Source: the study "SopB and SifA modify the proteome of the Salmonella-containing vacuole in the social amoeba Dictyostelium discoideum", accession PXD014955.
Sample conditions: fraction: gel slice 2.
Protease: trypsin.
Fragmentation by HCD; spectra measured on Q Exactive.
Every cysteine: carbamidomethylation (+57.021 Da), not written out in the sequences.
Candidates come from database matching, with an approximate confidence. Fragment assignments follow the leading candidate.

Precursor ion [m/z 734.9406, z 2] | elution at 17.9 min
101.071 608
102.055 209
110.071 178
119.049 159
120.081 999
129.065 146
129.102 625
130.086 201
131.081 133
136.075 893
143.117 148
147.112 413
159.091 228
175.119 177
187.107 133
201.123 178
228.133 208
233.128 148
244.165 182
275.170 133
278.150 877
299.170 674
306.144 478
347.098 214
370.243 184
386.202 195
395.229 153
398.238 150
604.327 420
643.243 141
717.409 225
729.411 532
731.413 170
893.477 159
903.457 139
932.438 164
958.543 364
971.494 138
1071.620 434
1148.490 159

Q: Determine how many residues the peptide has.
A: Residues: 13.

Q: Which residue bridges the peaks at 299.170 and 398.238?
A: Gap: 99.068 | Match: valine (V) | Residue mass: 99.068

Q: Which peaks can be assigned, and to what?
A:
101.071	immonium Q
102.055	immonium E
129.102	y1-18
130.086	y1-17
143.117	a2
147.112	y1
275.170	y2
299.170	b3
370.243	a4
386.202	y3-18
398.238	b4
604.327	y5
717.409	y6
958.543	y8

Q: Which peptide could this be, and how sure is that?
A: IGQVLQLISIEQK (high)